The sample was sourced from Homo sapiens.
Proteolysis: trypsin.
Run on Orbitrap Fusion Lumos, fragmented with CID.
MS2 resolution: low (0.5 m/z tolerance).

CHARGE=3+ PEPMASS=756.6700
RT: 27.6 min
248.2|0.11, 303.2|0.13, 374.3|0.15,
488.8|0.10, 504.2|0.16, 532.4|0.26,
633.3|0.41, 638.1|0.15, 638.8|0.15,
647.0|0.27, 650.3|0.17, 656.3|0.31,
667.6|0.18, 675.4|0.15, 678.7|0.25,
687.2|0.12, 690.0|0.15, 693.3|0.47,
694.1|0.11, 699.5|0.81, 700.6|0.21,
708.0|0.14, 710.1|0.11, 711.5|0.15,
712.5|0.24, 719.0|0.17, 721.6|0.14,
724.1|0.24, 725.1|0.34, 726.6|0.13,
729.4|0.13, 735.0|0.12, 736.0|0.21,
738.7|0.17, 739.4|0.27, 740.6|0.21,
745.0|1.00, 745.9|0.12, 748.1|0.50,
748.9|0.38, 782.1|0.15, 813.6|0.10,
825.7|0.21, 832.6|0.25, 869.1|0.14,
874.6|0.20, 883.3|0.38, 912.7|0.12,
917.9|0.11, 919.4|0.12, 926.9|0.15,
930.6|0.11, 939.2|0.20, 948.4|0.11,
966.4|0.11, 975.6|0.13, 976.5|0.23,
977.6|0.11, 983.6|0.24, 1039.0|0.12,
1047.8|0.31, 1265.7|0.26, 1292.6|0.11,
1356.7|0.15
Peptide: [Acetyl]-MENSDSNDK[TMT6plex]GSGDQSAAQR, probability 99%
Precursor mass error: -1.8 ppm; Share of listed intensity explained: 45%; Backbone bonds with an ion: 14 of 18; Protein match: E3 ubiquitin-protein ligase RLIM (RLIM, Q9NVW2); Protein positions: 1-19; Organism: Homo sapiens; Residues whose order the peaks leave open: G12-Q14, A17-R19
Assigned peaks: 303.2 (y2 or b2) | 374.3 (y3) | 488.8 (y10 2+) | 504.2 (b4) | 532.4 (y5) | 638.1 (b9-H2O 2+) | 647.0 (b9 2+) | 656.3 (y17 3+) | 667.6 (y11 2+) | 675.4 (b10 2+) | 699.5 (y18 3+) | 710.1 (b11-H2O 2+) | 719.0 (b11 2+) | 725.1 (y12 2+) | 782.1 (y13 2+) | 825.7 (y14 2+) | 832.6 (y8) | 869.1 (b14 2+) | 883.3 (y15 2+) | 912.7 (b15 2+) | 919.4 (y9) | 926.9 (y16 2+) | 939.2 (b16-H2O 2+) | 948.4 (b16 2+) | 976.5 (y10) | 977.6 (y10 iso1) | 983.6 (y17 2+ or b17 2+) | 1047.8 (b18 2+ or y18 2+) | 1292.6 (b9)